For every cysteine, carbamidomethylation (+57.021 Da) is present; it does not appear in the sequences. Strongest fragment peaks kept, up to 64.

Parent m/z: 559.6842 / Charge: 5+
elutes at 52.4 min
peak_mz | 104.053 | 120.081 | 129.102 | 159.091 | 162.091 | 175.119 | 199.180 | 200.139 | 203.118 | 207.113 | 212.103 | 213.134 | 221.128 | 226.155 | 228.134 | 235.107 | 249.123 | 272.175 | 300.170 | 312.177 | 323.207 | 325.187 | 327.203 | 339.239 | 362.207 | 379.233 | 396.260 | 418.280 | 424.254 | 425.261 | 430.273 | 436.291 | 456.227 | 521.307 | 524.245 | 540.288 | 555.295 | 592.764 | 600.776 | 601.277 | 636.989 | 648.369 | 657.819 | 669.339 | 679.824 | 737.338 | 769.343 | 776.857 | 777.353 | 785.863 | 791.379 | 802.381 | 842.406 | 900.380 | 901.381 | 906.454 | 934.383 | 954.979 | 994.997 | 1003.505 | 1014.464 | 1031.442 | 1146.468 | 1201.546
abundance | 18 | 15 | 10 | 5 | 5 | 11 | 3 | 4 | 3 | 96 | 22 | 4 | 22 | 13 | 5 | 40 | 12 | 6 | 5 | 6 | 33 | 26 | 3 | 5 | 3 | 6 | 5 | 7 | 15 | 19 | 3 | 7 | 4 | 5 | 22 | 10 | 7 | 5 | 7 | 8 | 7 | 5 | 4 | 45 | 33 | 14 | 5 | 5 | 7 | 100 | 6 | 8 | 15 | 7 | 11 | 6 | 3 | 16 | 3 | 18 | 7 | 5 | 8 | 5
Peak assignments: {"immonium M": 104.053, "immonium F": 120.081, "y1": 175.119, "internal NL-CO": 200.139, "a2": 207.113, "internal PN": 212.103, "y3++": 213.134, "internal PK": 226.155, "internal NL": 228.134, "b2": 235.107, "y2": 312.177, "internal PPK": 323.207, "internal PNL": 325.187, "internal NLV": 327.203, "internal PKI": 339.239, "internal PNLV": 424.254, "y3": 425.261, "internal PPKI": 436.291, "internal MPNL": 456.227, "internal PNLVP": 521.307, "y13+++": 524.245, "y4": 540.288, "y16+++": 636.989, "internal PPKIPD": 648.369, "y17+++": 669.339, "y11++": 679.824, "y12++": 737.338, "y13-H2O++": 776.857, "y13-NH3++": 777.353, "y13++": 785.863, "y6": 802.381, "y14++": 842.406, "y7-NH3": 900.380, "y15++": 906.454, "y16++": 954.979, "y17-NH3++": 994.997, "y17++": 1003.505}
Putative peptide: SFMPNLVPPKIPDGERVDFDDIHR
Certainty: 0.99
PTMs: none
Calculated monoisotopic mass: 2793.3908 Da
Source protein: Troponin T, cardiac muscle (TNNT2, P45379)
Position in protein: 79-102
Neutral mass: 2793.385 Da
Order not fixed by the main ion series: S1-F2, M3-V7, G14-D18, F19-D20

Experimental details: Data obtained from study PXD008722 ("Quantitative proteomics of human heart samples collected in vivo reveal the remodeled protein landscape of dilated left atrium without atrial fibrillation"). The sample material stems from Homo sapiens. Sample conditions: material: right atrium biopsy; clinical group: mitral valve regurgitation; fraction: 2. Proteins were digested with trypsin. Setup: Q Exactive, HCD.